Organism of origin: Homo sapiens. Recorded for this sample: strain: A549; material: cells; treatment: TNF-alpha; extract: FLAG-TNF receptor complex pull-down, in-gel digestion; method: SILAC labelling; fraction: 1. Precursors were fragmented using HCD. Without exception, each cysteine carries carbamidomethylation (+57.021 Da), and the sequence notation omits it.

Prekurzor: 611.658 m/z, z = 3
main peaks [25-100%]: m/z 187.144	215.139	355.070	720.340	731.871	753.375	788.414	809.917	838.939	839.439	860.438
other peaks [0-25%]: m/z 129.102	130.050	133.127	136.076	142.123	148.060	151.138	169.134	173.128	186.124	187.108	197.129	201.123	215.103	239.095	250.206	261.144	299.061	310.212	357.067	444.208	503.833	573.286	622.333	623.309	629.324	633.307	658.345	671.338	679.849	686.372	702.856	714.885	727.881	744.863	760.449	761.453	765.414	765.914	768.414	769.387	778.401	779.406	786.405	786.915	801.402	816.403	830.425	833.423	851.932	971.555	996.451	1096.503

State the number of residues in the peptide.
The peptide is 16 residues long.

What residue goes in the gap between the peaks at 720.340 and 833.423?
They sit 113.083 apart, and that matches leucine or isoleucine (L/I) (residue mass 113.084).

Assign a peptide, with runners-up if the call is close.
ITITN(+0.98)DKGRLSKEDIE
P(correct): 0.99
Alternatives: none close

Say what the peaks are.
y1 = 148.060; y2 = 261.144; y5 = 633.307; y6 = 720.340; y7 = 833.423; y12^2+ = 702.856; y13^2+ = 753.375; y14^2+ = 809.917; y15^2+ = 860.438; b2 = 215.139; b14^2+ = 786.915; y1-18 = 130.050; y7-17 = 816.403; y13-17^2+ = 744.863; y14-17^2+ = 801.402; y15-17^2+ = 851.932; b2-18 = 197.129; b3-18 = 310.212; b14-17^2+ = 778.401; a2 = 187.144; internal LS-28 = 173.128; internal KG = 186.124; internal LS = 201.123

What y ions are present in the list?
y1, y2, y5, y6, y7, y12, y13, y14 and y15.